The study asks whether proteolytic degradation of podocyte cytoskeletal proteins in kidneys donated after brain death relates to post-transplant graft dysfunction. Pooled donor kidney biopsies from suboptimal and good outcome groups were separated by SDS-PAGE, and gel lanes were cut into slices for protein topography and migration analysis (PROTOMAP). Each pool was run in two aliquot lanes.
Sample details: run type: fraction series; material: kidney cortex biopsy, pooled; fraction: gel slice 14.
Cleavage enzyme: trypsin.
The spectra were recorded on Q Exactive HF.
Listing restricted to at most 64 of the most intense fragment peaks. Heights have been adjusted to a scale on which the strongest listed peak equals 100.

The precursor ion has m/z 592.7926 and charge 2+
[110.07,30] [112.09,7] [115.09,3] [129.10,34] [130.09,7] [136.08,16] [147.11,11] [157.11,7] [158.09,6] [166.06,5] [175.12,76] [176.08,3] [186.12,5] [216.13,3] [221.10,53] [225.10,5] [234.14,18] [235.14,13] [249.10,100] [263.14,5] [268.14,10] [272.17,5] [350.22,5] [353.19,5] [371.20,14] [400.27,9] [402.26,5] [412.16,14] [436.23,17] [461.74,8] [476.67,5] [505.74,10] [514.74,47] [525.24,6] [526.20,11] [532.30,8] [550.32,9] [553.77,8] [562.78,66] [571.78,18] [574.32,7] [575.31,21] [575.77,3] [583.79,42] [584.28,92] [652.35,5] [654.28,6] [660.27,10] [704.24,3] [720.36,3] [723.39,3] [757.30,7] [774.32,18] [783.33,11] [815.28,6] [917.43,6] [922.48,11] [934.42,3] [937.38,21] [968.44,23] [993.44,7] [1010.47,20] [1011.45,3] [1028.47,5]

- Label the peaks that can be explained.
  175.12: y1 +R; 402.26: y3 +AR; 268.14: b2 +[Gln->pyro-Glu]-QR; 525.24: b4 +QE; 654.28: b5 +E; 783.33: b6 +E; 1010.47: b8 +AR; 505.74: b8(2+); 157.11: y1-18; 158.09: y1-17; 993.44: b8-17; 583.79: p-18(2+); 584.28: p-17(2+); 112.09: imm(R-17)

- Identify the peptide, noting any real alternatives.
  #1 [Gln->pyro-Glu]-QRQEEEARR (0.99)

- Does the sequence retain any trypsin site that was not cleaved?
  2, C-terminal to R2 and R8.

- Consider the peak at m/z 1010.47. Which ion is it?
  The signal at m/z 1010.47 is annotated b8: the first 8 residues (QRQEEEAR), charge 1+.